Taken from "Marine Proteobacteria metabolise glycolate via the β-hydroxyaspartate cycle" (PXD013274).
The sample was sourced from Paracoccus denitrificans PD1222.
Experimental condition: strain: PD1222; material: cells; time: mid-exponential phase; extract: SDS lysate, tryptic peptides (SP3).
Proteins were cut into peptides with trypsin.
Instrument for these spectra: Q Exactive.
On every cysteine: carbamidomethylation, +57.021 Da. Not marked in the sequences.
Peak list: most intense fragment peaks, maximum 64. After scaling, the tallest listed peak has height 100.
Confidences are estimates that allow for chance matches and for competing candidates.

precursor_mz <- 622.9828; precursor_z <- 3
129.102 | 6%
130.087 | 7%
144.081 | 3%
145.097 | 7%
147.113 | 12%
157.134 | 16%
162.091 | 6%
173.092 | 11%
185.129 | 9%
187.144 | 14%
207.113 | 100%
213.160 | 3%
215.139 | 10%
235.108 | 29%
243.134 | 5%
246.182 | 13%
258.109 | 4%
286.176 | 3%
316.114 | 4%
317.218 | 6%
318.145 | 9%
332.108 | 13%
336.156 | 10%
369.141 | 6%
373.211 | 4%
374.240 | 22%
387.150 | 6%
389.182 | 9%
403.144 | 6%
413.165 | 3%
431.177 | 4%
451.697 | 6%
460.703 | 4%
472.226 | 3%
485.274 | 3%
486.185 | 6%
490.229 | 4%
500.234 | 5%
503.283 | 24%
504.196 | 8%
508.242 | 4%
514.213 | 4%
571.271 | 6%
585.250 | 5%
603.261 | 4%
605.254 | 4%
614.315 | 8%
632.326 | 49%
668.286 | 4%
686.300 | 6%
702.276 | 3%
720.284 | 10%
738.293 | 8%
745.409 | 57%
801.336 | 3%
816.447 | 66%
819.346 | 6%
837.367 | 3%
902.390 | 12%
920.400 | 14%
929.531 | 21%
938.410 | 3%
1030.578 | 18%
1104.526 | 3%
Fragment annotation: 147.113 is y1+, 246.182 is y2+, 317.218 is y3+, 374.240 is y4+, 503.283 is y5+, 632.326 is y6+, 745.409 is y7+, 373.211 is y7++, 816.447 is y8+, 929.531 is y9+, 1030.578 is y10+, 235.108 is b2+, 336.156 is b3+, 508.242 is b5+, 738.293 is b7+, 837.367 is b8+, 938.410 is b9+, 129.102 is y1-H2O+, 130.087 is y1-NH3+, 485.274 is y5-H2O+, 614.315 is y6-H2O+, 318.145 is b3-H2O+, 389.182 is b4-H2O+, 490.229 is b5-H2O+, 605.254 is b6-H2O+, 720.284 is b7-H2O+, 819.346 is b8-H2O+, 920.400 is b9-H2O+, 1104.526 is b11-H2O+, 207.113 is a2+, 145.097 is int. TA-CO, 157.134 is int. LA-CO, 173.092 is int. TA, 185.129 is int. LA, 187.144 is int. TL-CO, 215.139 is int. TL, 243.134 is int. IE, 258.109 is int. EGA, 286.176 is int. TLA, 316.114 is int. EEG, 332.108 is int. TDD, 387.150 is int. EEGA, 403.144 is int. ATDD, 431.177 is int. TDDV
Proposed sequence: SFTATDDVTLAIEEGAVK (confidence 99%)
Formula: C81H131N19O31
Mass error: +0.4 ppm
Explained intensity: 86%
Cleavages seen: 14 of 17
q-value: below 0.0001
Precursor neutral mass: 1865.927 Da
Order taken from the database: S1-F2, A4-T5